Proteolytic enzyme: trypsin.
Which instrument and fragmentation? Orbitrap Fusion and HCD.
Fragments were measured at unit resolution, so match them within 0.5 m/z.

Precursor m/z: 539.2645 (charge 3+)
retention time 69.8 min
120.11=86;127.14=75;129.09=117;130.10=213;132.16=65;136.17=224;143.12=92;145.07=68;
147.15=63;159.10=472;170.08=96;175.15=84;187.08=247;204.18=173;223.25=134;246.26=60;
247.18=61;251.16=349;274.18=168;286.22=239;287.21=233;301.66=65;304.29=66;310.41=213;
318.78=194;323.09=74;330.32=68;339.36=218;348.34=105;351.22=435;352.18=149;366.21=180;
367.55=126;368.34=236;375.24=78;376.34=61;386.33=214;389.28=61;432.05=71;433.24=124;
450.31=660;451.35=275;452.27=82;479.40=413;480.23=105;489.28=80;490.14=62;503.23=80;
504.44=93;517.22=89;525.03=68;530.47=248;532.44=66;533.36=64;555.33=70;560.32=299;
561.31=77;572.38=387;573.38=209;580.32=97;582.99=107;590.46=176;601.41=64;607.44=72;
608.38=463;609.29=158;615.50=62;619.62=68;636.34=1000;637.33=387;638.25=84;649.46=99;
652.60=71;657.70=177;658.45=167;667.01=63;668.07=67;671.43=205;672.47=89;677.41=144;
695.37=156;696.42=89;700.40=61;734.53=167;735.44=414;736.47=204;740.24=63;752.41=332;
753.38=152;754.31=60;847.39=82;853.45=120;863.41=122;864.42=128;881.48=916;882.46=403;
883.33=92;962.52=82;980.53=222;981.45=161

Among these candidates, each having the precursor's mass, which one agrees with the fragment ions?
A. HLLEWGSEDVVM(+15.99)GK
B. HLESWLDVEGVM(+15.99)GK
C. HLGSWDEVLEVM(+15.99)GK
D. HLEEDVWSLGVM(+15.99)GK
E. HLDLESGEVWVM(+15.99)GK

Choice E (HLDLESGEVWVM(+15.99)GK).

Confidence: confident, 98%
Annotation: y1 147.15; y2 204.18; y3 351.22; y4 450.31; y5 636.34; y5(2+) 318.78; y6 735.44; y7 864.42; b2 251.16; b3 366.21; b4 479.40; b5 608.38; b6 695.37; b7 752.41; b8 881.48; b9 980.53; y1-NH3 130.10; b6-H2O 677.41; b8-H2O 863.41; b9-H2O 962.52; a2 223.25; a5 580.32; immonium W 159.10; y3 iso1 352.18; y4 iso1 451.35; b4 iso1 480.23; b5 iso1 609.29; y5 iso1 637.33; b6 iso1 696.42; y6 iso1 736.47; b7 iso1 753.38; b8 iso1 882.46; b9 iso1 981.45